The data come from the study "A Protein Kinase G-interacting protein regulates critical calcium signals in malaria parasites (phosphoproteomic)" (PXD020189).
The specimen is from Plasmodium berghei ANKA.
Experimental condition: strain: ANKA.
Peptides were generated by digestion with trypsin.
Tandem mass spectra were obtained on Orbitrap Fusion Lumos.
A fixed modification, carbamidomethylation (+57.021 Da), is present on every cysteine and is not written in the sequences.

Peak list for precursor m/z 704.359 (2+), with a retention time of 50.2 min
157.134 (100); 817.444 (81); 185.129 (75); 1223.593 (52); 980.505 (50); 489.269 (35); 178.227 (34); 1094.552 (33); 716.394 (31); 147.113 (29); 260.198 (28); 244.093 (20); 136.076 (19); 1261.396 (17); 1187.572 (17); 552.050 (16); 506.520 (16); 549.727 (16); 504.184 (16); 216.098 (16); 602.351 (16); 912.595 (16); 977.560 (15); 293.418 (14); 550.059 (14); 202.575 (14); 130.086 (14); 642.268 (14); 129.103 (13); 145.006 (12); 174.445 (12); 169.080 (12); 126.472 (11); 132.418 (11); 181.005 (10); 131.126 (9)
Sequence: ALENYTNINDIK
Assignment confidence: 99%
Other contenders: none
Modifications: none
Molecular formula: C61H98N16O22
Monoisotopic mass: 1406.7042 Da
Share of listed intensity explained: 67%
Backbone bonds with an ion: 9 of 11
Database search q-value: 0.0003
Species: Plasmodium berghei
Precursor neutral mass: 1406.703 Da
Order taken from the database: A1-L2, N9-D10
Annotation: {"y1-18": 129.10, "y1-17": 130.09, "Y immonium": 136.08, "y1": 147.11, "a2": 157.13, "b2": 185.13, "int. TN": 216.10, "int. EN": 244.09, "y2": 260.20, "y4": 489.27, "y5": 602.35, "y6": 716.39, "y7": 817.44, "y8": 980.51, "y9": 1094.55, "y10": 1223.59}